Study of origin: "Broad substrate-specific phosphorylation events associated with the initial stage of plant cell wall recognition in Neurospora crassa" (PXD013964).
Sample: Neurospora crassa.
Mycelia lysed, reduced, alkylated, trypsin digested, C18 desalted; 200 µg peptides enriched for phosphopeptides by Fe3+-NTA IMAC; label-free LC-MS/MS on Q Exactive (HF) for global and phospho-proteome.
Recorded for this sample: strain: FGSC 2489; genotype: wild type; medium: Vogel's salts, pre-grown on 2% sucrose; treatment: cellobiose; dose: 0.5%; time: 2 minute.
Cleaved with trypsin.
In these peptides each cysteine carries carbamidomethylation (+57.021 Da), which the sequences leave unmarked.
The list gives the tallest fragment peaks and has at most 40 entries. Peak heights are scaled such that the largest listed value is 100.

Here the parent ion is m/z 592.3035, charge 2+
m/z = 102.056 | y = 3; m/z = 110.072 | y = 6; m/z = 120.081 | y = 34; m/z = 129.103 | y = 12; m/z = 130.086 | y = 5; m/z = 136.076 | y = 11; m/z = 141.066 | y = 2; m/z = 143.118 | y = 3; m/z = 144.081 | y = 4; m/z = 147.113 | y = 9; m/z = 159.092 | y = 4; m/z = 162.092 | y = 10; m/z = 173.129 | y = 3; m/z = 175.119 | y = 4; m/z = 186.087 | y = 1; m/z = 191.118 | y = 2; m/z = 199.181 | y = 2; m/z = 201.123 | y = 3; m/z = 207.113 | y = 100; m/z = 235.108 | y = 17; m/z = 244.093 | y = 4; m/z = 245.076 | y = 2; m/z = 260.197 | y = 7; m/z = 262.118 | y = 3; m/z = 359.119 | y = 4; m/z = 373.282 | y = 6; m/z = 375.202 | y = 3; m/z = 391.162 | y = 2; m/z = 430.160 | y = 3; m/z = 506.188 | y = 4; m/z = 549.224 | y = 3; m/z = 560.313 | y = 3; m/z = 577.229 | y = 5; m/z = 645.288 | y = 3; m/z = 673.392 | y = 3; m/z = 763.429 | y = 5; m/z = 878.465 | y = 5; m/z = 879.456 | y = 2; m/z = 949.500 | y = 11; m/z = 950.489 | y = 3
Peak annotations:
- 102.056: imm. E
- 120.081: imm. F
- 129.103: y1-H2O
- 130.086: y1-NH3
- 147.113: y1
- 207.113: a2
- 235.108: b2
- 244.093: int(EN)
- 245.076: int(DE)
- 260.197: y2
- 262.118: int(NF)
- 359.119: int(DEN)
- 373.282: y3
- 375.202: int(NFL)
- 391.162: int(ENF)
- 430.160: int(ADEN)
- 506.188: int(DENF)
- 763.429: y6
- 878.465: y7
- 949.500: y8
Putative peptide: SFADENFLLK
Confidence: 99%
Lower-ranked matches: n/a
Bonds covered: 6 of 9 | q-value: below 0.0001 | Protein's organism: Neurospora crassa | Observed mass: 1182.592 Da